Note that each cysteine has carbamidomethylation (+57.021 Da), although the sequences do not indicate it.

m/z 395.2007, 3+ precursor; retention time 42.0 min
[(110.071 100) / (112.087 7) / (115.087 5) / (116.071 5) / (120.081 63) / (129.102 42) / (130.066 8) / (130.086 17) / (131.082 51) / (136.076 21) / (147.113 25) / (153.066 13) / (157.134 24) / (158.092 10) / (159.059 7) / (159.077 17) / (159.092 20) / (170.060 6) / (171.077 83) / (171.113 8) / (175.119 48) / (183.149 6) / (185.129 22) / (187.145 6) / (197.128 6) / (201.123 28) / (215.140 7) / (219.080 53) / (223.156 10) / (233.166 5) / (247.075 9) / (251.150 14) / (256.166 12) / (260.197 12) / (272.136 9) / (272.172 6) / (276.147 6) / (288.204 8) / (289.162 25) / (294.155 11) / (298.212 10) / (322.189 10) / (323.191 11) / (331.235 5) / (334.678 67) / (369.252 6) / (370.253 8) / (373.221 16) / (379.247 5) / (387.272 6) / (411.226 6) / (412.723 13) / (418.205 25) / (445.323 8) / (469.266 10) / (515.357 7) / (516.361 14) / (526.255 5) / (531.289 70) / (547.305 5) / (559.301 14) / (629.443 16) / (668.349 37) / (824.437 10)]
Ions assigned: {"immonium H": 110.07, "y4": 531.29, "y5^2": 334.68, "a2": 219.08, "y1": 175.12, "y5": 668.35, "y2": 289.16, "y3": 418.21, "int. HL": 251.15, "y7^2": 412.72, "int. GVH": 294.16, "y1-NH3": 158.09, "y8^2": 469.27, "y7": 824.44, "int. HL-CO": 223.16, "y2-NH3": 272.14, "b2": 247.08, "int. LG": 171.11, "immonium R-NH3": 112.09}
Proposed peptide: DMLGVHLENR (very strong)
Elemental formula: C49H82N16O16S
Intensity explained: 44%
Bond coverage: 7 of 9
Protein: NIF3-like protein 1 (NIF3L1, G1SZS0)
Position in protein: 352-361
Measured neutral mass: 1182.580 Da
Residues the ladder does not order: D1-M2, G4-V5

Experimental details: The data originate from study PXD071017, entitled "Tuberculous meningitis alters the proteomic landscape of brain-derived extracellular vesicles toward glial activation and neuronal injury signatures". Sample species: Oryctolagus cuniculus. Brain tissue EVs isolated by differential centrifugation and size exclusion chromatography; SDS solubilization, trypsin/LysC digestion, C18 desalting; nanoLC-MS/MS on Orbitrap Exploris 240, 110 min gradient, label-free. Conditions of this sample: material: brain-derived extracellular vesicles. Digestion: trypsin. Mass spectrometer used: Orbitrap Exploris 240.